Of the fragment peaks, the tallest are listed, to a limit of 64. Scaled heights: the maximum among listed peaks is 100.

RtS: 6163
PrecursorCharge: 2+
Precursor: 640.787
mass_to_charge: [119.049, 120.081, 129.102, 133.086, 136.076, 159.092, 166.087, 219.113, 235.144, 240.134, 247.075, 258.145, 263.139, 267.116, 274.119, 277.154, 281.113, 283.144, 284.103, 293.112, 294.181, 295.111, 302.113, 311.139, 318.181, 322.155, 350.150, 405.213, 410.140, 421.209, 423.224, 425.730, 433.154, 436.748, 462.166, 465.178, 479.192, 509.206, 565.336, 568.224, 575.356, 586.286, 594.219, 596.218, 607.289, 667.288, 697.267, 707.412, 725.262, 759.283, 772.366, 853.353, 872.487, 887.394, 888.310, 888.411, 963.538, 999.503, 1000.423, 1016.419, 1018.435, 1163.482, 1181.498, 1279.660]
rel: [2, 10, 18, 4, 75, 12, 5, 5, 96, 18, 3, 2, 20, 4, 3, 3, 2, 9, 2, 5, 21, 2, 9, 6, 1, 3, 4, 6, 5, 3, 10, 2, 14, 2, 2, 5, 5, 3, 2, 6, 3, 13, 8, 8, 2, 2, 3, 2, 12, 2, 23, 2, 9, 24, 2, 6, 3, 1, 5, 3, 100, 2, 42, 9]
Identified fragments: y7 = 1018.435; a2 = 235.144; imm. Y = 136.076; y8 = 1181.498; y6 = 887.394; y5 = 772.366; y2 = 294.181; b2 = 263.139; int EK-H2O = 240.134; int MDW = 433.154; y4 = 586.286; imm. W = 159.092; y3 = 423.224; imm. F = 120.081; int DW = 302.113; int YMDW = 596.218; int DWYE = 594.219; y3-H2O = 405.213; y1 = 166.087; int YMD = 410.140; int WYE = 479.192; int DWY = 465.178; int YE = 293.112; y7-H2O = 1000.423; int YM-CO = 267.116; int WY = 350.150; int MD = 247.075; int WY-CO = 322.155; int DW-CO = 274.119; y2-NH3 = 277.154; int YEK = 421.209; b4 = 509.206; int WYEK = 607.289; int EK = 258.145; y8-H2O = 1163.482; int YM = 295.111
Best candidate: VYMDWYEKF (confidence 0.99)
PTMs: none
Backbone bonds with an ion: 8 of 8
From protein: U5 small nuclear ribonucleoprotein 200 kDa helicase (SNRNP200, O75643)
Location: 1389-1397
Species: Homo sapiens
Measured neutral mass: 1279.559 Da

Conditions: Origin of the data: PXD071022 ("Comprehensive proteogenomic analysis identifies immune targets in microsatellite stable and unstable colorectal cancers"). The sample comes from Homo sapiens. Sample conditions: material: primary tumor tissue (sigmoid colon); clinical group: colon adenocarcinoma; extract: HLA class I peptides (W6/32 immunoprecipitation). Proteolytic digestion was not part of the sample preparation. Spectrometer: Orbitrap Ascend.